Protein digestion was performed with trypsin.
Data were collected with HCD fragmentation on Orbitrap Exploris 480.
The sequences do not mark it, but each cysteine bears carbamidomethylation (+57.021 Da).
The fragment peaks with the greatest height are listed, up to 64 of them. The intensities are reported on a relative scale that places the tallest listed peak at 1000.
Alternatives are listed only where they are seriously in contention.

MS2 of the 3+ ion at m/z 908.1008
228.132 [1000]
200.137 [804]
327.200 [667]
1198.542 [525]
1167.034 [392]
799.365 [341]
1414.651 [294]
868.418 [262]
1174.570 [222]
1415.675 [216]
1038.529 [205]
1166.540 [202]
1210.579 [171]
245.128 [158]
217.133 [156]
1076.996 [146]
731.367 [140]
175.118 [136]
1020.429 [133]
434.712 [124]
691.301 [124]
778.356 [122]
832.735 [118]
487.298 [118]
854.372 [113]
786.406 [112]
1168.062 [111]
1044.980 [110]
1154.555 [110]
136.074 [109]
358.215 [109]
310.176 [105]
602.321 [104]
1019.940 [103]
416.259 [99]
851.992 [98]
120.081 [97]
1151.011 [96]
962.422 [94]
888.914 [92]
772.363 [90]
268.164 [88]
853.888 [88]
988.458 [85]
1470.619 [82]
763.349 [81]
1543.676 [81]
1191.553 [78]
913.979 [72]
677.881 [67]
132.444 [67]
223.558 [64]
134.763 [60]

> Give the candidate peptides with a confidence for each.
NLVPFLDM(+15.99)AYQGFGDGIHEDAAAVR
Chance of being right: 99%
Other possibilities: none in contention

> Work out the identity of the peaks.
120.081: immonium F
136.074: immonium Y
175.118: y1
200.137: a2
217.133: PF-CO internal
228.132: b2
245.128: PF internal
310.176: b3-NH3
327.200: b3
416.259: y4
434.712: y8^2
487.298: y5
602.321: y6
731.367: y7
763.349: y15-NH3^2
799.365: y22^3
868.418: y8
888.914: y17^2
962.422: y18^2
1019.940: y19^2
1038.529: y10
1166.540: y22-CH4SO^2
1167.034: y22-CH4SO^2+i
1198.542: y22^2
1210.579: y12
1414.651: y14